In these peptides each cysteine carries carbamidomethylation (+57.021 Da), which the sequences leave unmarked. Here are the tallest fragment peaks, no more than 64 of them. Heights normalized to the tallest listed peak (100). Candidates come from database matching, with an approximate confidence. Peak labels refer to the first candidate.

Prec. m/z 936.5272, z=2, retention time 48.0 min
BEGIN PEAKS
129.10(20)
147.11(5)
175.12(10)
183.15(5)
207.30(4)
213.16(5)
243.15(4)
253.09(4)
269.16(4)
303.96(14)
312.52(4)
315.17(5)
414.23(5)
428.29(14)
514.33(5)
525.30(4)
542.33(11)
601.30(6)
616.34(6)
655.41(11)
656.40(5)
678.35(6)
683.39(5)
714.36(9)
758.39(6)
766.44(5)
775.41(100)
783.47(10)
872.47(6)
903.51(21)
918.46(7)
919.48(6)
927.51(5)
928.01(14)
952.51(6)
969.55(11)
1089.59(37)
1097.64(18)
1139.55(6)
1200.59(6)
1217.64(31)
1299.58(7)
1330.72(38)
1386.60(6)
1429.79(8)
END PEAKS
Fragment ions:
175.12: y(1)
678.35: y(6)
775.41: y(7)
903.51: y(8)
1089.59: y(9)
1217.64: y(10)
1330.72: y(11)
1429.79: y(12)
872.47: y(15)++
243.15: b(2)
542.33: b(5)
655.41: b(6)
783.47: b(7)
969.55: b(8)
1097.64: b(9)
758.39: y(7)-NH3
1200.59: y(10)-NH3
525.30: b(5)-NH3
766.44: b(7)-NH3
952.51: b(8)-NH3
514.33: a(5)
927.51: p-H2O++
928.01: p-NH3++
213.16: int LV
414.23: int NSLV
Candidate: KNSLVLQWKPPVYSGR, 99%
PTMs: none | Chemical formula: C87H138N24O22 | Calculated monoisotopic mass: 1871.0418 Da | Precursor mass error: -1.0 ppm | Bonds covered: 10 of 15 | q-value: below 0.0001 | Protein: Myomesin-1 (Myom1, Q62234) | Protein positions: 1034-1049 | Species: Mus musculus | Residues the ladder does not order: S3-L4, P11-G15

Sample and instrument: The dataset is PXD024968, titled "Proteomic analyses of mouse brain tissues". Species: Mus musculus. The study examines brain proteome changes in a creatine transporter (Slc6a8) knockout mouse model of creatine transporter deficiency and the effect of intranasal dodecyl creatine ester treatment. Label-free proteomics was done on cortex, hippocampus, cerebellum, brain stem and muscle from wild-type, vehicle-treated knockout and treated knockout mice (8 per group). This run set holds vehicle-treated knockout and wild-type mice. Proteins were digested with trypsin. Setup: Q Exactive HF, HCD.